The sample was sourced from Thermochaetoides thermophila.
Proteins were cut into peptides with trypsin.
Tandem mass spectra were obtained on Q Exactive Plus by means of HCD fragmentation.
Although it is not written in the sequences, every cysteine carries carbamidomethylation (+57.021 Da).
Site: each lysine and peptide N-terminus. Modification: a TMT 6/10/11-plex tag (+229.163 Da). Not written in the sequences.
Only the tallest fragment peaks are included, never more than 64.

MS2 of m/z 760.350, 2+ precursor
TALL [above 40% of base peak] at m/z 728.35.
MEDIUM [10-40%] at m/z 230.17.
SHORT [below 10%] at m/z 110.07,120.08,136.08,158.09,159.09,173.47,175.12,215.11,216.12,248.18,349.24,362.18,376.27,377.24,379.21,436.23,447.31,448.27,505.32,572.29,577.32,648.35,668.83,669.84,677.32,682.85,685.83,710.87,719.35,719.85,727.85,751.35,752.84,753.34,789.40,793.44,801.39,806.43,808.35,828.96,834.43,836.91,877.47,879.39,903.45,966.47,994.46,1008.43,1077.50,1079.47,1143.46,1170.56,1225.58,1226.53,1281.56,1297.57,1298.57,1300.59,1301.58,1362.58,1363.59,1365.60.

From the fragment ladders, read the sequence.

The precursor ion at m/z 760.350 carries charge 2+, so its neutral mass is 1518.685 Da.

The y series is read from the C-terminus and starts from water plus a proton (19.018):
y1 175.12: +156.10 = R
y3 379.21: +204.09 = a gap consistent with F + G
y? 1143.46: +764.25 = an unresolved gap
From the end of the y ladder to the whole peptide (MH+): 376.23 = F with the terminal +229.16

b series from the N-terminal end, starting value H+ (1.007):
b1 377.24: +376.23 = F with the terminal +229.16
b2 448.27: +71.03 = A
b3 577.32: +129.05 = E
b4 648.35: +71.03 = A
b5 834.43: +186.08 = W
b6 994.46: +160.03 = C(+57.02)

Across the two ladders, b 994.46 to the complement of y 379.21: 147.03 = M(+15.99)

Together the steps give FAEAWCM[Oxidation][gap 204.09]R, with each open stretch written as its mass.

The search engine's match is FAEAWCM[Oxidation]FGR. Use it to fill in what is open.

204.09: FG, 204.090 by calculation
Its calculated mass is 1518.695 Da, and the precursor gives 1518.685.

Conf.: 0.99
Fragment assignments:
728.35 prec-CH4SO²⁺
230.17 intact tag
648.35 b4
1079.47 y9-CH4SO
834.43 b5
175.12 y1
577.32 b3
377.24 b1
879.39 y7-CH4SO
120.08 imm F
994.46 b6
448.27 b2
751.35 prec-H2O²⁺
349.24 a1
1077.50 b7-CH4SO
159.09 imm W
1008.43 y8-CH4SO
158.09 y1-NH3
966.47 a6
806.43 a5
362.18 y3-NH3
1143.46 y9
379.21 y3
808.35 y6-CH4SO
215.11 y2-NH3